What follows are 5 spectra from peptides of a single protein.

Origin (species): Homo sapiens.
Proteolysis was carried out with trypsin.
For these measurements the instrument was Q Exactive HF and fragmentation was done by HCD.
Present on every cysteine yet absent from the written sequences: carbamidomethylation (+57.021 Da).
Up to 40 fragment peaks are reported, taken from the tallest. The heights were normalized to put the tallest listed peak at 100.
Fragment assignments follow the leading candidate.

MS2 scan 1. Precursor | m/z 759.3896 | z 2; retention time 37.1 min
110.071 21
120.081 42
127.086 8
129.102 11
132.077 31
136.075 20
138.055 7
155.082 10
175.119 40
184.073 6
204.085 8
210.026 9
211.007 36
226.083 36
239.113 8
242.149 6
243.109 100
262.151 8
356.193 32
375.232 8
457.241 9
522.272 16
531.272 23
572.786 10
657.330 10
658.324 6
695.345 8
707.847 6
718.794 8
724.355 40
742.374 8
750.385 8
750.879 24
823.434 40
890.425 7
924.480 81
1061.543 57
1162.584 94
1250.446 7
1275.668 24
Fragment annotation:
  175.119 y1
  823.434 y7
  924.480 y8
  1061.543 y9
  531.272 y9²⁺
  1162.584 y10
  1275.668 y11
  243.109 b2
  356.193 b3
  457.241 b4
  695.345 b6
  522.272 y9-H2O²⁺
  572.786 y10-H2O²⁺
  226.083 b2-NH3
  750.385 p-H2O²⁺
  750.879 p-NH3²⁺
  239.113 int TH
  242.149 int QI
  110.071 immonium H
  120.081 immonium F
Call: NQITHTVSVFSER
Match confidence: confident
Runners-up: -

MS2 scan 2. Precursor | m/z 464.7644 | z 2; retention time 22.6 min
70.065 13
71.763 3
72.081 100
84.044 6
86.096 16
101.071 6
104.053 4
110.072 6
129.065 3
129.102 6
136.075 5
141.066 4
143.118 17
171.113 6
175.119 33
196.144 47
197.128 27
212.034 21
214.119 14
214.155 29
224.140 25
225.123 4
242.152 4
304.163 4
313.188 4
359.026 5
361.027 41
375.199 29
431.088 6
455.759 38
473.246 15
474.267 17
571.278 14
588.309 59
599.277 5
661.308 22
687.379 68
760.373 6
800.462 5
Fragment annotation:
  175.119 y1
  304.163 y2
  375.199 y3
  474.267 y4
  588.309 y5
  687.379 y6
  800.462 y7
  242.152 b2
  571.278 y5-NH3
  224.140 b2-H2O
  225.123 b2-NH3
  101.071 a1
  214.155 a2
  455.759 p-H2O²⁺
  143.118 int VA-CO
  171.113 int VA
  214.119 int VN
  313.188 int VNV
  72.081 immonium V
  84.044 immonium E-H2O
  86.096 immonium L/I
Call: QLVNVAER
Match confidence: confident
Runners-up: -

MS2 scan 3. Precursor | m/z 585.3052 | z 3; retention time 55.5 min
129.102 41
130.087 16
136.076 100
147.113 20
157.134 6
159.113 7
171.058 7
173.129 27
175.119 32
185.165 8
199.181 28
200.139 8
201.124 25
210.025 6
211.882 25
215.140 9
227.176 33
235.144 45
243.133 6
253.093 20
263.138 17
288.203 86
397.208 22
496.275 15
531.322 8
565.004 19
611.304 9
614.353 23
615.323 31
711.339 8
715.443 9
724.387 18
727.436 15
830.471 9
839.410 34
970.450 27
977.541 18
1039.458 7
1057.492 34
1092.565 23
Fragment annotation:
  175.119 y1
  288.203 y2
  531.322 y4
  715.443 y6
  830.471 y7
  977.541 y8
  1092.565 y9
  615.323 y10²⁺
  263.138 b2
  1039.458 b8
  235.144 a2
  253.093 int HD
  136.076 immonium Y
Call: VYYVHDFDALKDIR
Match confidence: fairly confident
Runners-up: -

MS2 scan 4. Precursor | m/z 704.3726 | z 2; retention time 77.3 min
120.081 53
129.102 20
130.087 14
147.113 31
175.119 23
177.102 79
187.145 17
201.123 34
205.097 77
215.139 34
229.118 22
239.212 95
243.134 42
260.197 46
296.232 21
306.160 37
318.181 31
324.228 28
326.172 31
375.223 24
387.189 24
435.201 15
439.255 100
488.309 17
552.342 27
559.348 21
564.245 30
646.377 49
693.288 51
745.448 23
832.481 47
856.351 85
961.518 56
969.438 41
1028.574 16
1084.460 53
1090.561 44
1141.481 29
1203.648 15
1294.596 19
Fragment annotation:
  147.113 y1
  260.197 y2
  375.223 y3
  488.309 y4
  559.348 y5
  646.377 y6
  745.448 y7
  832.481 y8
  961.518 y9
  1090.561 y10
  1203.648 y11
  205.097 b2
  318.181 b3
  129.102 y1-H2O
  130.087 y1-NH3
  177.102 a2
  201.123 int LD-CO
  215.139 int LE-CO
  229.118 int LD
  243.134 int LE
  387.189 int SALD
  120.081 immonium F
Call: GFLEESVSALDIK
Match confidence: confident
Runners-up: -

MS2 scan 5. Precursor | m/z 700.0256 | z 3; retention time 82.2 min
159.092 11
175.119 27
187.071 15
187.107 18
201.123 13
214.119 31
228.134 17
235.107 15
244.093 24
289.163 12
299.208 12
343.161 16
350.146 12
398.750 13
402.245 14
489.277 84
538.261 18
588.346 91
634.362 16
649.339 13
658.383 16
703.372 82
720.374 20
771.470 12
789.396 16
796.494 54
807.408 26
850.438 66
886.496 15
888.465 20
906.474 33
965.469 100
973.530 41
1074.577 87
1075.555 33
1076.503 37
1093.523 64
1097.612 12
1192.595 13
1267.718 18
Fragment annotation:
  175.119 y1
  289.163 y2
  402.245 y3
  489.277 y4
  588.346 y5
  703.372 y6
  850.438 y7
  965.469 y8
  1093.523 y9
  1192.595 y10
  649.339 b5
  720.374 b6
  807.408 b7
  906.474 b8
  1076.503 y9-NH3
  538.261 y9-H2O²⁺
  789.396 b7-H2O
  888.465 b8-H2O
  187.107 int SV
  201.123 int SL
  228.134 int VQ
  244.093 int QD
  343.161 int VQD
Call: MKEFLASVVQDFDVSLNR
Match confidence: confident
Runners-up: -
Probable co-eluting peptide: AAAITSDILEALGR, charge 2, m/z 700.89; its peaks: b3 214.119, y6 658.383, y7 771.470, y8 886.496, y9 973.530, y10 1074.577

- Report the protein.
  Collagen alpha-6(VI) chain (COL6A6, A6NMZ7).